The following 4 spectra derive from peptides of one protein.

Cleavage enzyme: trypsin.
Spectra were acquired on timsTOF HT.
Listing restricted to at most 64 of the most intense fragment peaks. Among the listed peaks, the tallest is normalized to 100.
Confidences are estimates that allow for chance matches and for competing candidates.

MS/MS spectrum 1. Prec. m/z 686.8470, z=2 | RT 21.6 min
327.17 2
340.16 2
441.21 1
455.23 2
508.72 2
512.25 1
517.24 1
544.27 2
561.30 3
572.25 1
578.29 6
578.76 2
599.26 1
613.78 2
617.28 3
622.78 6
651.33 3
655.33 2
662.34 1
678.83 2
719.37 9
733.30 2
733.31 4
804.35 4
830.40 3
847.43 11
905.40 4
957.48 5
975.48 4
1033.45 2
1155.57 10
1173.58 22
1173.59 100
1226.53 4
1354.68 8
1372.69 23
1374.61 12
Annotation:
  561.30 y5
  662.34 y6
  719.37 y7
  847.43 y8
  975.48 y9
  1173.59 y11
  651.33 y12^2+
  544.27 y5-NH3
  830.40 y8-NH3
  957.48 y9-H2O
  1155.57 y11-H2O
  578.29 y11-H2O^2+
  1372.69 p
  327.17 internal QPT
  455.23 internal QPTQ
ID: AQPTQQGTSTRPT, 0.99

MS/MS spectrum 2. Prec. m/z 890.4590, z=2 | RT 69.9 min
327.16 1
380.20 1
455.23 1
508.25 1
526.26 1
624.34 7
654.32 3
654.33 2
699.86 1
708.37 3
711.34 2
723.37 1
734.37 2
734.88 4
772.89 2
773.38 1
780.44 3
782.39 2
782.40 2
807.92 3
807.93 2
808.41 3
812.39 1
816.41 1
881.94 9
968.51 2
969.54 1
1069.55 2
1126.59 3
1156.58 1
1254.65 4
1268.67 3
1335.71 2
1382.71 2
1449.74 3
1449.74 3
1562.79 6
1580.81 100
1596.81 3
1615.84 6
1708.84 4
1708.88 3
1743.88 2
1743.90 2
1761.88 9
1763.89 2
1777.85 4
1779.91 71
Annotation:
  624.34 y5
  780.44 y6
  968.51 y8
  1069.55 y9
  1126.59 y10
  1254.65 y11
  1382.71 y12
  1580.81 y14
  1708.88 y15
  526.26 b5
  654.32 b6
  711.34 b7
  812.39 b8
  1156.58 b11
  734.37 b14^2+
  807.92 b15^2+
  1562.79 y14-H2O
  782.39 y14-NH3^2+
  380.20 b4-H2O
  508.25 b5-H2O
  1449.74 b14-H2O
  1596.81 b15-H2O
  881.94 p-NH3^2+
  1779.91 p
  327.16 internal QPT
ID: AQPTQQGTSTRPTIFF, 0.99

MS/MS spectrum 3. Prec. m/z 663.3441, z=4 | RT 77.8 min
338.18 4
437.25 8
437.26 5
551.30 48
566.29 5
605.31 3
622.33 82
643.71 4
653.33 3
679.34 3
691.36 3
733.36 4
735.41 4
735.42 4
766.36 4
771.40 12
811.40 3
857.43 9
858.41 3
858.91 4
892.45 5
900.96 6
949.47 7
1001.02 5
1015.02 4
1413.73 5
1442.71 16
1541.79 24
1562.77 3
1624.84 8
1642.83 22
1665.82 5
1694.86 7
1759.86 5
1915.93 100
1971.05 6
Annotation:
  437.25 y3
  551.30 y4
  622.33 y5
  735.41 y6
  338.18 b3
  766.36 b6
  1442.71 b12
  1541.79 b13
  771.40 b13^2+
  1642.83 b14
  857.43 b15^2+
  900.96 b16^2+
  1915.93 b17
  1015.02 b18^2+
  605.31 y5-NH3
  1624.84 b14-H2O
  892.45 b16-NH3^2+
  949.47 b17-H2O^2+
ID: SLHWQNPEITHVVTASDIANYVR, 0.99

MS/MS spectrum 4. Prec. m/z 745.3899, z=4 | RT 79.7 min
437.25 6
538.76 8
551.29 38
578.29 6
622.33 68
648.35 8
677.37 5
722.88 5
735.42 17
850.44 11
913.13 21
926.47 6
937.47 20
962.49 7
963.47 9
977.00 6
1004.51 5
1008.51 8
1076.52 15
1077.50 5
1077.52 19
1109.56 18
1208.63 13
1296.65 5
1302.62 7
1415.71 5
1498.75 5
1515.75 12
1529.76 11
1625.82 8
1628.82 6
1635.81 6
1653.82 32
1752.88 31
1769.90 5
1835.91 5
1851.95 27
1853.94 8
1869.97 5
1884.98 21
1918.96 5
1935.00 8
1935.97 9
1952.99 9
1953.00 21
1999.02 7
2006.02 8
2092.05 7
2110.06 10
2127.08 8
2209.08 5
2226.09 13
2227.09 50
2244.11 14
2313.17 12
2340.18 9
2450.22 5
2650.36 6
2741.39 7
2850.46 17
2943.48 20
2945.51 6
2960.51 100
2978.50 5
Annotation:
  437.25 y3
  551.29 y4
  622.33 y5
  735.42 y6
  850.44 y7
  937.47 y8
  1008.51 y9
  1109.56 y10
  1208.63 y11
  722.88 y13^2+
  1884.98 y17
  1999.02 y18
  2127.08 y19
  2313.17 y20
  2450.22 y21
  2650.36 y23
  913.13 y24^3+
  2850.46 y25
  1869.97 b16
  2244.11 b20
  2110.06 y19-NH3
  648.35 b6-H2O
  962.49 b8-H2O
  963.47 b8-NH3
  1076.52 b9-H2O
  1077.50 b9-NH3
  1302.62 b11-H2O
  1415.71 b12-H2O
  1653.82 b14-H2O
  1752.88 b15-H2O
  1851.95 b16-H2O
  926.47 b16-H2O^2+
  1953.00 b17-H2O
  977.00 b17-H2O^2+
  2226.09 b20-H2O
  2227.09 b20-NH3
  2340.18 b21-NH3
  578.29 internal PEITH
  677.37 internal PEITHV
  1077.52 b9-H2O iso1
ID: QISSLHWQNPEITHVVTASDIANYVR, 0.99

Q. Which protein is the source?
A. Phage protein (A0A6M4B7G0, Pseudomonas phage).

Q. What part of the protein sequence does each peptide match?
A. AQPTQQGTSTRPT (36-48), AQPTQQGTSTRPTIFF (36-51), QISSLHWQNPEITHVVTASDIANYVR (88-113), SLHWQNPEITHVVTASDIANYVR (91-113).

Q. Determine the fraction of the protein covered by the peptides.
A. They cover 23% of the protein, 42 of its 183 residues.